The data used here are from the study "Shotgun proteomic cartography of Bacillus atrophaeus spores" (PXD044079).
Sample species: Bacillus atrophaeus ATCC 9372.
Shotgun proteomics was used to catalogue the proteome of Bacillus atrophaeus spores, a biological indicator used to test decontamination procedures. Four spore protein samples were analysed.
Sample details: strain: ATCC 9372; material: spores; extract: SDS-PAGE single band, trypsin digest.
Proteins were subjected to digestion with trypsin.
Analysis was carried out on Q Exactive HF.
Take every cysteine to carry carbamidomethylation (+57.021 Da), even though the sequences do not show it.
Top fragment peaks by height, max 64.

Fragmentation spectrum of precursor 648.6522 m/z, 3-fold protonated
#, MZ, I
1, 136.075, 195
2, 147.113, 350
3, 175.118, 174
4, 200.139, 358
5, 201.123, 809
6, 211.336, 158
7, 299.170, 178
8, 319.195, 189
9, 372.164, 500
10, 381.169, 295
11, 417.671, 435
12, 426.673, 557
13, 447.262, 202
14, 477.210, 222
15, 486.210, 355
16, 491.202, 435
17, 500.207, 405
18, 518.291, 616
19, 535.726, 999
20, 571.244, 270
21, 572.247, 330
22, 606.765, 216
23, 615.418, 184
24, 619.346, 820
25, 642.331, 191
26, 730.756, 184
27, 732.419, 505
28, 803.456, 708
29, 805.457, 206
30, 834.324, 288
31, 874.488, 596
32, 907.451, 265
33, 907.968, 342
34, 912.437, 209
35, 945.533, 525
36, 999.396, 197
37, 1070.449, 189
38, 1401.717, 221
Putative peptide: HTHGTGCTFAAALTAQTAK (confidence 99%)
Theoretical neutral mass: 1942.9319 Da | Precursor error: +1.5 ppm | Share of listed intensity explained: 70% | Backbone bonds with an ion: 10 of 18 | Protein: Hydroxymethylpyrimidine/phosphomethylpyrimidine kinase (BATR1942_03500, A0ABM5LUY3)
Fragment annotation: 147.113 is y1, 319.195 is y3, 447.262 is y4, 518.291 is y5, 619.346 is y6, 732.419 is y7, 803.456 is y8, 874.488 is y9, 945.533 is y10, 426.673 is b8²⁺, 999.396 is b9, 500.207 is b9²⁺, 1070.449 is b10, 535.726 is b10²⁺, 571.244 is b11²⁺, 606.765 is b12²⁺, 200.139 is y2-H2O, 201.123 is y2-NH3, 834.324 is b8-H2O, 417.671 is b8-H2O²⁺, 491.202 is b9-H2O²⁺